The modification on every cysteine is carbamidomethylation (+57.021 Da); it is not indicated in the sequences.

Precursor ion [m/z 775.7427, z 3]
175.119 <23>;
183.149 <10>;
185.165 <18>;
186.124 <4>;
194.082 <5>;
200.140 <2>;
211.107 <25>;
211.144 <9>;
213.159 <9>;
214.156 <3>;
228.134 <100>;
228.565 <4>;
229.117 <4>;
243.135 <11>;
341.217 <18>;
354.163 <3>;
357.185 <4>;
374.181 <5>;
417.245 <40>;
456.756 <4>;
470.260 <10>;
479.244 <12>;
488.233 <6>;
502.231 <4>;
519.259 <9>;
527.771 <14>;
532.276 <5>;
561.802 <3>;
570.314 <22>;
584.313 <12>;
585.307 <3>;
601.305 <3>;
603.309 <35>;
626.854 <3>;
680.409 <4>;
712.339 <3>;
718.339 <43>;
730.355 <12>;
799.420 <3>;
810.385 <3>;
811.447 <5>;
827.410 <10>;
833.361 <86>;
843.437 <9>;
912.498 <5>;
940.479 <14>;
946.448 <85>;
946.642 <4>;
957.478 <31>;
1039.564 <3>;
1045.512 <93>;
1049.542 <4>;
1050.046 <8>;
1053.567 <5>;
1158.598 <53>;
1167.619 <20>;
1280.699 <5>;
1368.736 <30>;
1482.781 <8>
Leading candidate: VQLEMGGKNPLIVLDDADLER
Assignment confidence: near certain
Theoretical neutral mass: 2324.2046 Da; Error: +0.7 ppm; Matched intensity: 87%; Cleavages seen: 16 of 20; From protein: Alpha-ketoglutaric semialdehyde dehydrogenase xylA (xylA, A0A0H3C801); Position in protein: 244-264; Species: Caulobacter vibrioides; Precursor neutral mass: 2324.206 Da; Residues whose order the peaks leave open: V1-Q2, G6-K8, L19-E20
Fragment assignments: y1 175.119, int PL-28 183.149, int IV-28 185.165, int GK 186.124, a2 200.140, b2-17 211.107, int PL 211.144, int IV 213.159, b2 228.134, int LD 229.117, int LE 243.135, b3 341.217, int GGKN 357.185, y3 417.245, b4 470.260, b9^2+ 479.244, int QLEM 502.231, b10-17^2+ 519.259, b10^2+ 527.771, y4 532.276, b11^2+ 584.313, b5 601.305, y5 603.309, y6 718.339, y7 833.361, b8 843.437, y8 946.448, b9 957.478, y9 1045.512, y19^2+ 1049.542, y19^2+ isotope 1050.046, y10 1158.598, b11 1167.619, b12 1280.699, y12 1368.736, y13 1482.781

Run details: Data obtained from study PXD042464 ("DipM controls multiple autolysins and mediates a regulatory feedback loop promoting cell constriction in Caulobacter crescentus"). The sample was taken from Caulobacter vibrioides. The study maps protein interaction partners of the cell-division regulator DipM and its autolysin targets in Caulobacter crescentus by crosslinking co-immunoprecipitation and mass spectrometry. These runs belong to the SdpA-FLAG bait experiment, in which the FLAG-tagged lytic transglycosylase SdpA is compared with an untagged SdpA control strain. Sample conditions: strain: NA1000 derivative; material: cells; extract: anti-FLAG co-immunoprecipitation after formaldehyde crosslinking. The protease used was trypsin. Spectra from Q Exactive Plus, fragmentation method HCD.